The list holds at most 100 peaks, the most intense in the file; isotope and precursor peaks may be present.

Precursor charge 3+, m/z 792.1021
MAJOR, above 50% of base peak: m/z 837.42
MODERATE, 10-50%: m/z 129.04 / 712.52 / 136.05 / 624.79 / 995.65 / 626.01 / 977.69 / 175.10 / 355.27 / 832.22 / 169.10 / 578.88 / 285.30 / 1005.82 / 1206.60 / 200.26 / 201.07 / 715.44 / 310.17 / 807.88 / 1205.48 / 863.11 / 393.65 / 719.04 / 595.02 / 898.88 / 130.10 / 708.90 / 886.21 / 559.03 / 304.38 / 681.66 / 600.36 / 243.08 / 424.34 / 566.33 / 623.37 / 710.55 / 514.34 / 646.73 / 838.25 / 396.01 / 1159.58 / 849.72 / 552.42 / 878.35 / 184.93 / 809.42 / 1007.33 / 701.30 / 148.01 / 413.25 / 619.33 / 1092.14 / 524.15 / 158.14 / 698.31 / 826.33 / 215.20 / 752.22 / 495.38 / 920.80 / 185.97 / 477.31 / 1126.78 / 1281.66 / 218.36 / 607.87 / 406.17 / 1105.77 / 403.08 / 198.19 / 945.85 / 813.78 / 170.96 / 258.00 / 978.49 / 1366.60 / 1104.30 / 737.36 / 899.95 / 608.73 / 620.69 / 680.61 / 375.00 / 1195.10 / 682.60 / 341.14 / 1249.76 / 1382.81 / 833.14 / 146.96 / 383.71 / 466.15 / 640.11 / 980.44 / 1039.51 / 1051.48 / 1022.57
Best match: VVRPQGAEPAKDMPSVPVLNAAK
Confidence: 0.99
Modified residues: none
Elemental formula: C104H176N30O31S
Precursor error: +0.3 ppm
Matched intensity: 18%
Bond coverage: 5 of 22
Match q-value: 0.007
Measured neutral mass: 2373.284 Da
Labelled peaks: 837.42 (b8) | 712.52 (y7) | 624.79 (b12^2) | 995.65 (y10) | 355.27 (b3) | 832.22 (b16^2) | 424.34 (a4) | 838.25 (b8 isotope) | 552.42 (a5)

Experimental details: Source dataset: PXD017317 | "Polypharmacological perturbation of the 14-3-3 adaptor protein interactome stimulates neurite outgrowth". The sample was prepared from Rattus norvegicus. Conditions of this sample: material: cortical neuron lysate; time: 7 days in vitro; extract: GST-14-3-3 epsilon pull-down. Enzyme: trypsin. MS instrument: Orbitrap Fusion. The fragment scans are low resolution (about ±0.5 m/z).